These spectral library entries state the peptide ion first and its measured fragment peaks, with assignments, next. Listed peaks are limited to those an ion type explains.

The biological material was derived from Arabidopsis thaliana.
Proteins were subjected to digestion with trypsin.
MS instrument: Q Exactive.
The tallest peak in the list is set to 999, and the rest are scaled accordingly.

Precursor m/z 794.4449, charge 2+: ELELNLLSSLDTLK
129.103	256	y1-H2O
130.087	104	y1-NH3
147.113	224	y1
173.128	80	internal LS-CO
183.113	110	internal LS-H2O
200.139	117	internal LN-CO
201.123	128	internal LS
215.139	999	a2
225.123	521	b2-H2O
228.134	368	internal LN
243.133	569	b2
339.166	135	internal ELN-H2O
341.217	167	internal LNL
354.166	277	b3-H2O
357.175	121	internal ELN
361.245	246	y3
372.178	294	b3
403.183	77	internal SSLD
467.250	29	b4-H2O
476.273	246	y4
581.290	54	b5-H2O
582.281	87	b5-NH3
589.351	124	y5
599.306	178	b5
676.386	281	y6
694.370	137	b6-H2O
763.421	691	y7
876.507	517	y8
989.582	234	y9
1103.639	309	y10
1216.730	59	y11
ID confidence: 99%

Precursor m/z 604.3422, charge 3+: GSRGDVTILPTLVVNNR
171.113	211	internal PT-CO
175.119	686	y1
181.096	99	internal PT-H2O
187.144	357	internal TI-CO
199.108	130	internal PT
201.123	74	internal VT
215.139	139	internal TI
294.181	98	internal LPT-H2O
312.191	77	internal LPT
473.213	235	b5
502.274	375	y4
601.346	426	y5
655.316	366	b7-H2O
673.327	546	b7
714.423	385	y6
758.418	684	a8
786.410	697	b8
815.473	402	y7
871.503	395	a9
894.519	148	y8-H2O
899.493	357	b9
912.525	999	y8
ID confidence: 99%

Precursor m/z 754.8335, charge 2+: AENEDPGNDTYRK
129.103	276	y1-H2O
130.087	59	y1-NH3
136.076	47	Y immonium
147.113	90	y1
155.082	62	internal PG
173.093	157	a2
201.087	181	b2
216.099	57	internal EN-CO
226.083	95	internal EN-H2O
244.094	202	internal EN
315.129	89	b3
359.121	114	internal NED
475.738	75	y8++
567.327	108	y4
853.418	64	y7
933.443	87	y8-NH3
950.466	999	y8
1065.498	108	y9
ID confidence: 99%

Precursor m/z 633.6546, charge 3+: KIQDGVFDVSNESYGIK
136.076	999	Y immonium
147.113	624	y1
159.113	375	y3++
317.217	324	y3
400.183	61	internal QDGV
480.284	299	y4
485.271	201	b4
567.316	243	y5
641.363	678	b6
696.356	244	y6
810.406	332	y7
897.431	858	y8
903.458	758	b8
ID confidence: 99%